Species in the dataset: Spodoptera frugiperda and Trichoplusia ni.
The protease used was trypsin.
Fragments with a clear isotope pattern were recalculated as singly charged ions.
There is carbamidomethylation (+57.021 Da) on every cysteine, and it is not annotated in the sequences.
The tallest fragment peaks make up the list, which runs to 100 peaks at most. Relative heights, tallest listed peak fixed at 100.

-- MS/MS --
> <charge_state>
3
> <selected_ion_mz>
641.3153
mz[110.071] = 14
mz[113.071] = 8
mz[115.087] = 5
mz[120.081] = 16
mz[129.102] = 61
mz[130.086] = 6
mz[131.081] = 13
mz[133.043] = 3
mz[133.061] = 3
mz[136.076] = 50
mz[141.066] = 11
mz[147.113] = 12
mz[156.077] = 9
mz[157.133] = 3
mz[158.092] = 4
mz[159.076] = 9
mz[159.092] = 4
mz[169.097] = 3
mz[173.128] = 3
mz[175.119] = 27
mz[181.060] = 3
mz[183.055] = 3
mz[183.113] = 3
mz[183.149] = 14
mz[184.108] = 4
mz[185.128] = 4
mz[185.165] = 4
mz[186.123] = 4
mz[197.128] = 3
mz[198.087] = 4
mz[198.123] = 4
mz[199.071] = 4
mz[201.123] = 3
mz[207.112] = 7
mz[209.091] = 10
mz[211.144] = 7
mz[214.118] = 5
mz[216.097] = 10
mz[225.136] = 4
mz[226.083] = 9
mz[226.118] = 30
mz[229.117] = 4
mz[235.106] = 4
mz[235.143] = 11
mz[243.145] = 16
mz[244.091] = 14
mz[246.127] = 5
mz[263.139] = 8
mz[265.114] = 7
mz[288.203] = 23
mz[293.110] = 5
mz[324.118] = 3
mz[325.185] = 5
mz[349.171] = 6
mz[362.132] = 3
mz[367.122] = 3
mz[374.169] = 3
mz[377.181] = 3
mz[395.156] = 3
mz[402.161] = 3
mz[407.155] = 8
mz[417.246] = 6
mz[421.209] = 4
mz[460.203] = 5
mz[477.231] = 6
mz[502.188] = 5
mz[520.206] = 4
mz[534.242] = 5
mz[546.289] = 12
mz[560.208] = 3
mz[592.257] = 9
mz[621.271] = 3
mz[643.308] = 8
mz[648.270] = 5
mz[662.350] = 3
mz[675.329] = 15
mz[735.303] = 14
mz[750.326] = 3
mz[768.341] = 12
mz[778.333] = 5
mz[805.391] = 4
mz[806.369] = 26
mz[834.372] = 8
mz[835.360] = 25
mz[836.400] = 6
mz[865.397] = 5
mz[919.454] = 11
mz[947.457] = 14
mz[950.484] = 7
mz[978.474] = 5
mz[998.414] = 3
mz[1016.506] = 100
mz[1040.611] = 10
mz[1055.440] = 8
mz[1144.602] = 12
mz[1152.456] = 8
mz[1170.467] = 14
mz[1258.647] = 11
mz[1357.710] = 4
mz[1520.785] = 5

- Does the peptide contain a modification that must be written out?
  The answer is no.

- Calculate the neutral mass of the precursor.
  It comes to 1920.924 Da, via (m/z − 1.00728) × 3.

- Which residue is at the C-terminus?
  Residue: arginine (R).

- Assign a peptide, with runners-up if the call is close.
  GTNEYVNKPIMEEEIR
Certainty: near certain
Alternative assignments: none in contention

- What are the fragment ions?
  {"a2": 131.081, "immonium Y": 136.076, "b2-H2O": 141.066, "y1-NH3": 158.092, "b2": 159.076, "y1": 175.119, "y2": 288.203, "a4": 374.169, "internal YVN": 377.181, "b4": 402.161, "internal NEY": 407.155, "y3": 417.246, "y4": 546.289, "y5": 675.329, "b7": 778.333, "y6": 806.369, "y7": 919.454, "y8": 1016.506, "y9": 1144.602, "y10": 1258.647, "y11": 1357.710, "y12": 1520.785}